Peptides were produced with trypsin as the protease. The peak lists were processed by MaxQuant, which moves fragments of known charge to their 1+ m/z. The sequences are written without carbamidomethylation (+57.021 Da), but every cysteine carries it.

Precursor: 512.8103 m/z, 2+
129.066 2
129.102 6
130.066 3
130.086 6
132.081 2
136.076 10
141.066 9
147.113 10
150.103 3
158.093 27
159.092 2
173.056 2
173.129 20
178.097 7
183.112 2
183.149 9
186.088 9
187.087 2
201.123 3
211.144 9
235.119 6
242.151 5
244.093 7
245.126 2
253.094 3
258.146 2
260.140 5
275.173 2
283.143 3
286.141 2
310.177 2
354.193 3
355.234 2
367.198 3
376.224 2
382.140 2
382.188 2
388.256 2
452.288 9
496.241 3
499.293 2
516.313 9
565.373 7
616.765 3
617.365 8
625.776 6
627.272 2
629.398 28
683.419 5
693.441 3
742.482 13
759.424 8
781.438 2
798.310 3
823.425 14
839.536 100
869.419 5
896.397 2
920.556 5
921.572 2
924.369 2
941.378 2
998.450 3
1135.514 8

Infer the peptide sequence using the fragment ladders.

Precursor m/z 512.8103, charge 2+, neutral mass 1023.606 Da.

y ladder, starting at 19.018 for water plus a proton, read from the C-terminus:
y1 147.113: +128.095 = K
y2 275.173: +128.060 = Q
y3 388.256: +113.083 = L/I
y4 516.313: +128.057 = Q
y5 629.398: +113.085 = L/I
y6 742.482: +113.084 = L/I
y7 839.536: +97.054 = P
From the end of the y ladder to the whole peptide (MH+): 185.08 = a gap consistent with A + N, or G + Q

b series, N-terminal end first, starting from the mass of a proton (1.007):
b2 186.088: +185.081 = a gap consistent with A + N, or G + Q
b3 283.143: +97.055 = P

What the steps support is [185.081]PLLQLQK; they leave the rest open. L is written for L/I.

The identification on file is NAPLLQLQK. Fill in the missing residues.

NA accounts for the 185.081 gap (calc. 185.080).
Peptide mass: 1023.608 Da (calculated).

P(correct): 99%
Ion assignments: 147.113 = y1 +K, 275.173 = y2 +Q, 388.256 = y3 +L, 516.313 = y4 +Q, 629.398 = y5 +L, 742.482 = y6 +L, 839.536 = y7 +P, 186.088 = b2 +NA, 283.143 = b3 +P, 129.102 = y1-H2O, 130.086 = y1-NH3, 258.146 = y2-NH3, 499.293 = y4-NH3, 158.093 = a2, 183.149 = internal PL-CO, 211.144 = internal PL, 242.151 = internal LQ, 355.234 = internal LLQ, 452.288 = internal PLLQ, 565.373 = internal PLLQL